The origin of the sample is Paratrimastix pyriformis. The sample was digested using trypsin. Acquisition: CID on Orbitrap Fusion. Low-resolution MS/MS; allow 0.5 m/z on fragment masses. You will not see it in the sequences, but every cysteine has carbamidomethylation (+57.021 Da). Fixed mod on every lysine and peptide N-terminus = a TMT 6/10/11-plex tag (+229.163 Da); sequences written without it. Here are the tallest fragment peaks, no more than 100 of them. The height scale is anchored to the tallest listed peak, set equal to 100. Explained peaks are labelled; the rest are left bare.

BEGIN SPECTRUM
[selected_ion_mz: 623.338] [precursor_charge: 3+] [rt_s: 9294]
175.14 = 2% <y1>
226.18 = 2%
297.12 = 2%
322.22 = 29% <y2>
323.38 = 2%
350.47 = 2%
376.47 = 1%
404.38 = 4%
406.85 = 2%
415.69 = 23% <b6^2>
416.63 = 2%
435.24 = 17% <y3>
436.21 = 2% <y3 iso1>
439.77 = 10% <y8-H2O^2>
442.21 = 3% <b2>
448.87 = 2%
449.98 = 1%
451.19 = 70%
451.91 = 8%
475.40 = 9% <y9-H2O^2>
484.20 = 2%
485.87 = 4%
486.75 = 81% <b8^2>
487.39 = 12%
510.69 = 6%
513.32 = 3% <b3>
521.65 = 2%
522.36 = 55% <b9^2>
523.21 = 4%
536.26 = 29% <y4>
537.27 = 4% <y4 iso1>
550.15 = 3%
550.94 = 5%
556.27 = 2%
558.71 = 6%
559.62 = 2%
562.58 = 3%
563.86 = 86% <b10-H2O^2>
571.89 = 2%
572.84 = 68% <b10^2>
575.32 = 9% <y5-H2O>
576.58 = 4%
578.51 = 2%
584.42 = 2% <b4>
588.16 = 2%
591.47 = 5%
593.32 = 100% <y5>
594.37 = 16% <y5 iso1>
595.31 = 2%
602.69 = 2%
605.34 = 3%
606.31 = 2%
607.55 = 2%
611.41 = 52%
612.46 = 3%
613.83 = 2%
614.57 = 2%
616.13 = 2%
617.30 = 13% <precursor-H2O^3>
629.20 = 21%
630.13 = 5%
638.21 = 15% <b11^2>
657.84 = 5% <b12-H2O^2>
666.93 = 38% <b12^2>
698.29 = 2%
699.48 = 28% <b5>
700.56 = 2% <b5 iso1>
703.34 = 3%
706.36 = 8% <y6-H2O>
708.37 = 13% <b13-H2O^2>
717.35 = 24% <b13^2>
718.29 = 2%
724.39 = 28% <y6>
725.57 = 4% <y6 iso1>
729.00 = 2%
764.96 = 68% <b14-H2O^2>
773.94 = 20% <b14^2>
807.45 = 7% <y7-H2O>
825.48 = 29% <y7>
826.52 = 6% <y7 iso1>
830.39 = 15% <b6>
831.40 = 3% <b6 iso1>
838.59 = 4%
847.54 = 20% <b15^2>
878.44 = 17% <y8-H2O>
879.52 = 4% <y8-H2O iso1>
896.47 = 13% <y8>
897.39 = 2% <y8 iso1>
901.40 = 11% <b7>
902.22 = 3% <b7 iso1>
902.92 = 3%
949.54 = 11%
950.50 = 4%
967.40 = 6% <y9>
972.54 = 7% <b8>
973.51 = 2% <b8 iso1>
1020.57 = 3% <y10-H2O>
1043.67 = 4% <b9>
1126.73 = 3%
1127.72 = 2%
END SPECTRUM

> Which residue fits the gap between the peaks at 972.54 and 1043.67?
Measured gap 71.13 versus residue mass 71.04: a match to alanine (A).

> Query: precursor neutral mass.
The m/z less the proton mass (1.00728), all multiplied by 3, is 1866.992 Da.

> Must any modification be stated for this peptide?
Negative.

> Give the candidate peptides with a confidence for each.
1. LVAADMAAATMGTIFR	almost certain, 99%

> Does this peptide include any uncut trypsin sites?
Count: 0.

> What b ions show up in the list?
b2, b3, b4, b5, b6, b7, b8, b9, b10, b11, b12, b13, b14 and b15.

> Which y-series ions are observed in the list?
y1, y2, y3, y4, y5, y6, y7, y8 and y9.

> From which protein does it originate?
Ufm1-specific protease 2 (PAPYR_4349, A0ABQ8USA4), residues 159 to 174.